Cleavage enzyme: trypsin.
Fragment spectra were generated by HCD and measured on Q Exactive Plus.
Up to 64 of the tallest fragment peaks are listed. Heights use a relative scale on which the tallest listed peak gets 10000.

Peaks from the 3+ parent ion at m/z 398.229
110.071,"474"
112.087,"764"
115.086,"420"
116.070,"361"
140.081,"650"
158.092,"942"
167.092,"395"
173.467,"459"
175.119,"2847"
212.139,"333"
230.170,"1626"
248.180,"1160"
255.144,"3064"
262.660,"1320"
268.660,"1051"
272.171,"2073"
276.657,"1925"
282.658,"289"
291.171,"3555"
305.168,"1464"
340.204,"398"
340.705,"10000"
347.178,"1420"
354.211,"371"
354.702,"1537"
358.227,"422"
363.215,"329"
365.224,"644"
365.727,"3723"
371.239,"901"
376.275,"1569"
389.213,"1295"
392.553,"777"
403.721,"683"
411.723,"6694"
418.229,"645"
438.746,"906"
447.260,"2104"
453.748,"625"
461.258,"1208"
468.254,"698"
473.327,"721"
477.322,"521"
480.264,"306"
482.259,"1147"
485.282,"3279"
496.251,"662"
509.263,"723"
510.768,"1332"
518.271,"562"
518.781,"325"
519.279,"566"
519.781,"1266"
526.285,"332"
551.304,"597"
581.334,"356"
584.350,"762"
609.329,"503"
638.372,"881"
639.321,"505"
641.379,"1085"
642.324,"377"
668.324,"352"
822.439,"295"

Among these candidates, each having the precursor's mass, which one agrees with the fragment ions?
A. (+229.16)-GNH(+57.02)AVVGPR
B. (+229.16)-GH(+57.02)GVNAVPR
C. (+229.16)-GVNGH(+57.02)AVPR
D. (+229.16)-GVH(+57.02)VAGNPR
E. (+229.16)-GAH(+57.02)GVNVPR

Choice E, (+229.16)-GAH(+57.02)GVNVPR. Matched fragment ions of the b and y series: 4 for A, 7 for B, 7 for C, 5 for D and 15 for E.

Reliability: very likely
Matched peaks: 175.119 (y1); 272.171 (y2); 371.239 (y3); 485.282 (y4); 584.350 (y5); 418.229 (y7^2+); 453.748 (y8^2+); 358.227 (b2); 276.657 (b3^2+); 609.329 (b4); 305.168 (b4^2+); 354.702 (b5^2+); 822.439 (b6); 411.723 (b6^2+); 461.258 (b7^2+); 158.092 (y1-17); 255.144 (y2-17); 354.211 (y3-17); 468.254 (y4-17); 581.334 (a4); 392.553 (precursor-17^3+); 110.071 (immonium H); 112.087 (immonium R-17); 230.170 (whole tag)